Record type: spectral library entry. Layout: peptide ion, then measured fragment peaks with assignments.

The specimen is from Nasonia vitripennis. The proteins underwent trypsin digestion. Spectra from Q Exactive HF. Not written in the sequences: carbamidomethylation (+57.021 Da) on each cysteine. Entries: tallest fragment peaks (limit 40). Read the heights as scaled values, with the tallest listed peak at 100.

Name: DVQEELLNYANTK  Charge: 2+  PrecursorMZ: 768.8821
```text
110.071(18)
120.081(22)
129.102(33) = y1-18
130.086(21) = y1-17
136.076(21) = immonium Y
147.113(36) = y1
187.107(100) = a2
199.180(26) = int LL-28
215.102(41) = b2
227.175(16) = int LL
228.134(16) = int VQ
232.128(11)
241.081(21)
248.160(19) = y2
258.108(33) = int QE
343.160(37) = b3
362.203(42) = y3
370.122(24)
387.149(26) = int QEE
433.240(44) = y4
472.201(26) = b4
483.204(14)
596.303(45) = y5
601.243(26) = b5
644.313(13)
652.824(45) = y11-18^2
699.379(14)
710.345(86) = y6
714.325(12) = b6
763.378(20)
823.431(84) = y7
914.485(12)
936.514(59) = y8
977.492(13)
978.500(22)
1047.541(12) = y9-18
1065.554(51) = y9
1194.599(57) = y10
1305.634(11) = y11-17
1322.646(11) = y11
```
Posterior probability: 99%